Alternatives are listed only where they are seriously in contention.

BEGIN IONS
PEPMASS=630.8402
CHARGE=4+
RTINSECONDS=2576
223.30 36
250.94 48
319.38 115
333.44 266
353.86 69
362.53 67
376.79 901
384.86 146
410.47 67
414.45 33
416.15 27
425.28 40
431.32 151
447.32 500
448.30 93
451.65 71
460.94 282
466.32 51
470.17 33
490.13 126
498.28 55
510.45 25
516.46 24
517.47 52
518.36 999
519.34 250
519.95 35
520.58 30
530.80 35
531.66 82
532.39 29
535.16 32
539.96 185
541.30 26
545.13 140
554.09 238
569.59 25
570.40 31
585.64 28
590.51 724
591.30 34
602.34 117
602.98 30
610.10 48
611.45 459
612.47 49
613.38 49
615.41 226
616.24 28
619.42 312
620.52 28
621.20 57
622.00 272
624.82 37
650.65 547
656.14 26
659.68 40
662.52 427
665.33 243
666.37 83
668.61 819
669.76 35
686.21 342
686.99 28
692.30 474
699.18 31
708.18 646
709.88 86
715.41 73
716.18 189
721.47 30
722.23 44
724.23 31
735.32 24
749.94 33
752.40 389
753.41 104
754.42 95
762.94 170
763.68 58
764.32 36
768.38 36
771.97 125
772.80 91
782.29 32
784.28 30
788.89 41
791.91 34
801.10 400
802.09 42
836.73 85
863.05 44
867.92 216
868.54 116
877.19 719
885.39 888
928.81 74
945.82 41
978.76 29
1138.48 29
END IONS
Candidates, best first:
- [TMT6plex]-GGSPHSPAWN[Deamidated]GYTPLHIAAK[TMT6plex] (0.98)
Mass error: -0.4 ppm
Cleavages seen: 13 of 19
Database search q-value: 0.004
Order taken from the database: G1-S3, P4-H5, P14-L15, H16-I17, A19-K20
Fragment ions:
447.32  y2
518.36  y3
768.38  y5
384.86  y5++
978.76  y7
490.13  y7++
622.00  y9++
650.65  y10++
708.18  y11++
801.10  y12++
836.73  y13++
885.39  y14++
590.51  y14+++
619.42  y15+++
431.32  b3
665.33  b5
333.44  b5++
752.40  b6
376.79  b6++
460.94  b8++
554.09  b9++
611.45  b10++
721.47  b12++
771.97  b13++
877.19  b15++
668.61  b17+++
692.30  b18+++
602.34  b10-H2O++
762.94  b13-H2O++
867.92  b15-H2O++
448.30  y2 13C
519.34  y3 13C
666.37  b5 13C
753.41  b6 13C

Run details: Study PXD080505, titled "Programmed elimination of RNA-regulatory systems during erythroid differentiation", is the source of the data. Species in the dataset: Homo sapiens and Mus musculus. The sample: material: sorted blood reticulocytes; method: TMT multiplexed, SPS-MS3 with FAIMS; fraction: BPRP fraction 10. Peptides were generated by digestion with trypsin. Fragmentation was carried out by CID. Fragment tolerance: 0.5 m/z.